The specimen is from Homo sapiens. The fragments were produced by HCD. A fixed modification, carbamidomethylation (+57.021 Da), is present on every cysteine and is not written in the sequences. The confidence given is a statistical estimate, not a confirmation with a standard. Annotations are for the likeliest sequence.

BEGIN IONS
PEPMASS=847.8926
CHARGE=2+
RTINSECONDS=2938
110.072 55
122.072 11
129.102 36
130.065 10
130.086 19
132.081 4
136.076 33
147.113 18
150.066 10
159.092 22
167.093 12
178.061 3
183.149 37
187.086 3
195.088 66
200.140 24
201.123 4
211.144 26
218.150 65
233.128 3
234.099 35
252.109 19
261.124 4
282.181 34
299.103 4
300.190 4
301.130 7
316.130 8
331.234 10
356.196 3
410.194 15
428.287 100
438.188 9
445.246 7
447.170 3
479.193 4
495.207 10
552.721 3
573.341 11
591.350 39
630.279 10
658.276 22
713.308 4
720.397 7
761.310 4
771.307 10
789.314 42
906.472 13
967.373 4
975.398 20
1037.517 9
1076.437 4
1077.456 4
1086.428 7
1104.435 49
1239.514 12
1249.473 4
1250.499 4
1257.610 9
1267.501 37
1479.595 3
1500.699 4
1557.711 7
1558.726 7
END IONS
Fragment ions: 147.113 is y(1), 218.150 is y(2), 331.234 is y(3), 428.287 is y(4), 591.350 is y(5), 720.397 is y(6), 906.472 is y(7), 1037.517 is y(8), 1500.699 is y(12), 1557.711 is y(13), 195.088 is b(2), 252.109 is b(3), 438.188 is b(4), 495.207 is b(5), 658.276 is b(6), 789.314 is b(7), 975.398 is b(8), 1104.435 is b(9), 552.721 is b(9)(2+), 1267.501 is b(10), 129.102 is y(1)-18, 130.086 is y(1)-17, 200.140 is y(2)-18, 201.123 is y(2)-17, 234.099 is b(3)-18, 771.307 is b(7)-18, 479.193 is b(8)-18(2+), 1086.428 is b(9)-18, 167.093 is a(2), 410.194 is a(4), 630.279 is a(6), 1076.437 is a(9), 183.149 is internal PI-28, 211.144 is internal PI, 233.128 is internal YP-28, 261.124 is internal YP, 282.181 is internal PIA, 301.130 is internal GGW, 316.130 is internal WE, 445.246 is internal YPIA, 447.170 is internal MWE, 110.072 is imm. H, 136.076 is imm. Y, 159.092 is imm. W, 1558.726 is y(13) isotope
Assignment: HGGWGYMWEYPIAK
Posterior probability: 99%
Modified residues: none
Elemental formula: C82H107N19O19S
Theoretical neutral mass: 1693.7711 Da
Mass error: -0.3 ppm
Share of listed intensity explained: 90%
Protein: Long-chain specific acyl-CoA dehydrogenase, mitochondrial (ACADL, P28330)
Protein positions: 387-400
Organism: Homo sapiens
Residues whose order the peaks leave open: none